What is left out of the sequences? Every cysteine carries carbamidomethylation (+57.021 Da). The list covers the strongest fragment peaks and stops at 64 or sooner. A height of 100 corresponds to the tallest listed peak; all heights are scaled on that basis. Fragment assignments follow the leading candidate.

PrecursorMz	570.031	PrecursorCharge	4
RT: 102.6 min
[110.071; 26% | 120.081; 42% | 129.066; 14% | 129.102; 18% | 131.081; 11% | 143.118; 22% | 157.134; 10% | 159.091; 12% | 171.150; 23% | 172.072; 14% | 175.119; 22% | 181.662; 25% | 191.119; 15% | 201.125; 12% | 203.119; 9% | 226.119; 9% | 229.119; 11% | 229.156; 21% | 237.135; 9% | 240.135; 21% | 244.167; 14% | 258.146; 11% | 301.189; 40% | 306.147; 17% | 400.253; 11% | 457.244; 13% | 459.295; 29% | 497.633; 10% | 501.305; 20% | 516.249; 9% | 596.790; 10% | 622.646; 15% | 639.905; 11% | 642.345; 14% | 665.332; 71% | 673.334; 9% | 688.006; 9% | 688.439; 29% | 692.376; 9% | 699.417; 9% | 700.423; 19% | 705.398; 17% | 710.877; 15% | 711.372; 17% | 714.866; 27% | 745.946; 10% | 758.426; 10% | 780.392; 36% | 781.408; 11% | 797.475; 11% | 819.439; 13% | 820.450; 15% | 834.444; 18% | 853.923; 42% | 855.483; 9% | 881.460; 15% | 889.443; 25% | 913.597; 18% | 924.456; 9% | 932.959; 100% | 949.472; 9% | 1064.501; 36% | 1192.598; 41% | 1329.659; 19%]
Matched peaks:
mz,ion
932.959,y17 2+
665.332,y12 2+
120.081,F immonium
853.923,y15 2+
1192.598,y11
301.189,y3
1064.501,y10
780.392,y14 2+
714.866,y13 2+
110.071,H immonium
889.443,y16 2+
240.135,internal-GIS-H2O
501.305,y5
1329.659,y12
129.102,y1-H2O
834.444,y8
705.398,y7
306.147,internal-SAF
244.167,y2
129.066,b2
172.072,internal-NG
201.125,internal-IS
258.146,internal-GIS
949.472,y9
924.456,y17-NH3 2+
237.135,internal-VH
Hits:
  GANGISAFMVHKDDEGFTVGPK, probability 99%
PTMs: none
Elemental formula: C100H153N27O32S
Calculated monoisotopic mass: 2276.0896 Da
Backbone bonds with an ion: 15 of 21
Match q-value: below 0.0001
Source protein: Probable acyl-CoA dehydrogenase FadE25 (fadE25, P9WQG1)
Species: Mycobacterium tuberculosis
Observed mass: 2276.095 Da

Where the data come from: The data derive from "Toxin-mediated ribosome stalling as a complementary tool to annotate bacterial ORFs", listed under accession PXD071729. Source species: Mycobacterium tuberculosis H37Rv. Protease: trypsin. The instrument used was Orbitrap Eclipse.